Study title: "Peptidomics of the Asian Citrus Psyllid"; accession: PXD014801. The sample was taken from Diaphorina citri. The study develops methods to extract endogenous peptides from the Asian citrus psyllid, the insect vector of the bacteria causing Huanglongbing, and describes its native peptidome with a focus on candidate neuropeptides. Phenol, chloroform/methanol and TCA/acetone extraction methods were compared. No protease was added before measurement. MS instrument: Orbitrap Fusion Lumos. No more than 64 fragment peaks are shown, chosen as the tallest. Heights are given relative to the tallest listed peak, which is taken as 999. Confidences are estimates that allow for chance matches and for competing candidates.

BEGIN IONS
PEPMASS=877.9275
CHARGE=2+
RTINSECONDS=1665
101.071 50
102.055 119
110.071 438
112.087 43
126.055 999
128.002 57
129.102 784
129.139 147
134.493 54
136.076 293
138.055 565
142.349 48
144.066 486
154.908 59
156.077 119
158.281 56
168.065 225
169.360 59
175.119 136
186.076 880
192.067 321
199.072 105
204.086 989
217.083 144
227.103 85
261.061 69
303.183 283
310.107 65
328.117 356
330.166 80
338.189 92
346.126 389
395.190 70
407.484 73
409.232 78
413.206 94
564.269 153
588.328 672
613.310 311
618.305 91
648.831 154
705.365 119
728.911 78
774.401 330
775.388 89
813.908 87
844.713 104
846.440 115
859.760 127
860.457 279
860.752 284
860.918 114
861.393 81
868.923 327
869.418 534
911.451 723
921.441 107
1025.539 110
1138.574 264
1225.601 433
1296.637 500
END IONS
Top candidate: ESEIASNIHADHLYR
Estimated confidence: 99%
Mods: none
Elemental formula: C75H115N23O26
Calculated monoisotopic mass: 1753.8384 Da
Mass error: +1.2 ppm
Protein's organism: Diaphorina citri
Neutral mass: 1753.840 Da
Order taken from the database: E1-S2, N7-I8, A10-D11, H12-L13
Annotated peaks:
* 102.055 = a1
* 110.071 = immonium H
* 112.087 = immonium R-NH3
* 136.076 = immonium Y
* 175.119 = y1
* 199.072 = b2-H2O
* 217.083 = b2
* 328.117 = b3-H2O
* 330.166 = int SEI
* 338.189 = y2
* 346.126 = b3
* 588.328 = y4
* 613.310 = y10^2+
* 648.831 = y11^2+
* 705.365 = y12^2+
* 774.401 = y6
* 868.923 = precursor-H2O^2+
* 869.418 = precursor-NH3^2+
* 911.451 = y7
* 1138.574 = y9
* 1225.601 = y10
* 1296.637 = y11